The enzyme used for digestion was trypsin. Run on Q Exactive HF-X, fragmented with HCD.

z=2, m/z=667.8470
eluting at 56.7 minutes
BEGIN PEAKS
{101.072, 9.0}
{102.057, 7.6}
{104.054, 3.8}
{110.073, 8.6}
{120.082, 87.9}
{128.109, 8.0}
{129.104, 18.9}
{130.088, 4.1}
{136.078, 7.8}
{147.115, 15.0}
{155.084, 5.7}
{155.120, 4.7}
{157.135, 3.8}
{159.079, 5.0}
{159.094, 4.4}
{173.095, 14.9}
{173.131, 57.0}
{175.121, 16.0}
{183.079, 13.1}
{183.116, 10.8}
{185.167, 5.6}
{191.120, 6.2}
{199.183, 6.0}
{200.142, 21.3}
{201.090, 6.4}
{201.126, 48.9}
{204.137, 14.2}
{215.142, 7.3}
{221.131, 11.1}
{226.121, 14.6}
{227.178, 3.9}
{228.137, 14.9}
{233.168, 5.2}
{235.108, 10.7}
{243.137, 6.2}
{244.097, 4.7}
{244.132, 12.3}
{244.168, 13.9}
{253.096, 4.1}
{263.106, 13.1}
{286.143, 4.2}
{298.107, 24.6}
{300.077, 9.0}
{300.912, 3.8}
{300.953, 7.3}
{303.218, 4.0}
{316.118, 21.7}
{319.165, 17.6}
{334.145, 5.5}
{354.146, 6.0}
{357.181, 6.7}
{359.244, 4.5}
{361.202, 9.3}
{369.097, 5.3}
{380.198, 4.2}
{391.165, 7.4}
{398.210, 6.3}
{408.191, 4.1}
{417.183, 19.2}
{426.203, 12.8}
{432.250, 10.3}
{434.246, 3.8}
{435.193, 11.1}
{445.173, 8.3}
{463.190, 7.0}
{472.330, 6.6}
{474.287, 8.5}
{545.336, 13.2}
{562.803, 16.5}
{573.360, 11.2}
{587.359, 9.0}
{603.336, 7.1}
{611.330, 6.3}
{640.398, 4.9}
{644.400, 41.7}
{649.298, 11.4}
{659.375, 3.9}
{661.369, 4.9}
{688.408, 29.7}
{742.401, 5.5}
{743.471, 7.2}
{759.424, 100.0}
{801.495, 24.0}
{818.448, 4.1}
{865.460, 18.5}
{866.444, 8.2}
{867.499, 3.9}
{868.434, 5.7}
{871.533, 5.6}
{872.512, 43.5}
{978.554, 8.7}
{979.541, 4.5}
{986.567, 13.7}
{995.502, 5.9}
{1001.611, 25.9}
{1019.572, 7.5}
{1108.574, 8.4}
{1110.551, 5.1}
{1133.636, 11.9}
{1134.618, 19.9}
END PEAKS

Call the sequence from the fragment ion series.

The precursor at m/z 667.8470, charge 2+, has a neutral mass of 1333.679 Da.

Start at 19.018 (water plus a proton) and follow the y series from the C-terminus:
y1 175.121: +156.103 = R
y2 361.202: +186.081 = W
y3 474.287: +113.085 = L/I
y4 573.360: +99.073 = V
y5 644.400: +71.040 = A
y6 759.424: +115.024 = a gap consistent with D
y7 872.512: +113.088 = L/I
y8 1019.572: +147.060 = F
y9 1134.618: +115.046 = D
Step from the last y ion to MH+: 200.07 = a mass that would fit A + E, or C + P

Starting from a proton (1.007), the b series reads from the N-terminus:
b2 201.090: +200.083 = a mass that would fit A + E
b3 316.118: +115.028 = D
b4 463.190: +147.072 = F

Result: [200.083]DFL[115.024]AVLWR, incomplete where a mass is shown. L is written for L/I.

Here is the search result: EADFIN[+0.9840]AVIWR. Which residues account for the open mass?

200.083 Da is EA, whose residues add up to 200.080.
115.024 Da is N[+0.9840], whose residues add up to 115.027.
Total: 1333.667 Da calculated, 1333.679 Da from the precursor.

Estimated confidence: 99%
Interpreted peaks: 759.424 (y6) | 120.082 (imm F) | 872.512 (y7) | 644.400 (y5) | 298.107 (b3-H2O) | 316.118 (b3) | 1134.618 (y9) | 175.121 (y1) | 173.095 (a2) | 183.079 (b2-H2O) | 573.360 (y4) | 435.193 (a4) | 361.202 (y2) | 474.287 (y3) | 445.173 (b4-H2O) | 102.057 (a1) | 1019.572 (y8) | 603.336 (y10++) | 463.190 (b4) | 201.090 (b2) | 742.401 (y6-NH3) | 334.145 (ADF internal) | 159.094 (imm W) | 286.143 (N[+0.9840]AV internal)